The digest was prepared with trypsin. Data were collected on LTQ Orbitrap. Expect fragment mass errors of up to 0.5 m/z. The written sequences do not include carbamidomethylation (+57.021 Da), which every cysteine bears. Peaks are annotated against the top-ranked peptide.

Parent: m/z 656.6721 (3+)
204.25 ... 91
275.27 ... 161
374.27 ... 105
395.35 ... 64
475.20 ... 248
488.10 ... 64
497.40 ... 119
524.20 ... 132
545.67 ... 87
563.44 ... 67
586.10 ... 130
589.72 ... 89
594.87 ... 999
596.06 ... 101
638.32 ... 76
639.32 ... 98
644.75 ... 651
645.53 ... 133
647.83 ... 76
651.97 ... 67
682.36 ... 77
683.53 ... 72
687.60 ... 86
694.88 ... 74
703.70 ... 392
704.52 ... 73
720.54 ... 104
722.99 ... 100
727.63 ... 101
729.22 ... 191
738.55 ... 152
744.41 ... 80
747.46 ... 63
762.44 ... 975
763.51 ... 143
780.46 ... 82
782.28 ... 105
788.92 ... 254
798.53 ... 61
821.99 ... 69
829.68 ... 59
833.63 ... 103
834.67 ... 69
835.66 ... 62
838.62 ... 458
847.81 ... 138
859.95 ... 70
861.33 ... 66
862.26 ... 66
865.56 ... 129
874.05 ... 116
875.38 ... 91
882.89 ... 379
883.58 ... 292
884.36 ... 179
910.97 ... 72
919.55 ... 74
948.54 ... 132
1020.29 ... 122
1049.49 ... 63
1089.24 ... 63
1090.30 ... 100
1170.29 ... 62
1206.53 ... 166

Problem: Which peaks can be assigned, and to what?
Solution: y2 at 204.25 | y3 at 275.27 | y4 at 374.27 | y5 at 475.20 | y8 at 762.44 | y10 at 948.54 | y11 at 1049.49 | y13++ at 639.32 | y14++ at 687.60 | y15++ at 722.99 | b5 at 524.20 | b9 at 919.55 | b12 at 1206.53 | b14++ at 703.70 | b15++ at 747.46 | b17++ at 847.81 | b18++ at 882.89 | y8-H2O at 744.41 | b12-H2O++ at 594.87 | b14-H2O++ at 694.88 | b15-H2O++ at 738.55 | b16-H2O++ at 788.92 | b17-H3PO4++ at 798.53 | b17-H2O++ at 838.62 | b18-H2O++ at 874.05 | y8 iso1 at 763.51

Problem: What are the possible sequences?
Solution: {"TVS[Phospho]GVAPNITSVVTSTVAGK": "85%", "T[Phospho]VSGVAPNITSVVTSTVAGK": "15%"}
Too few site-determining ions to place the modification firmly.

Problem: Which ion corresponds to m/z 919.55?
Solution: That's b9 at m/z 919.55, in other words the first 9 residues (TVSGVAPNI), charge 1+.

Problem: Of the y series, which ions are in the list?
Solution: y2, y3, y4, y5, y8, y10, y11, y13, y14 and y15.

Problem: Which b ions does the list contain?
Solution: b5, b9, b12, b14, b15, b17 and b18.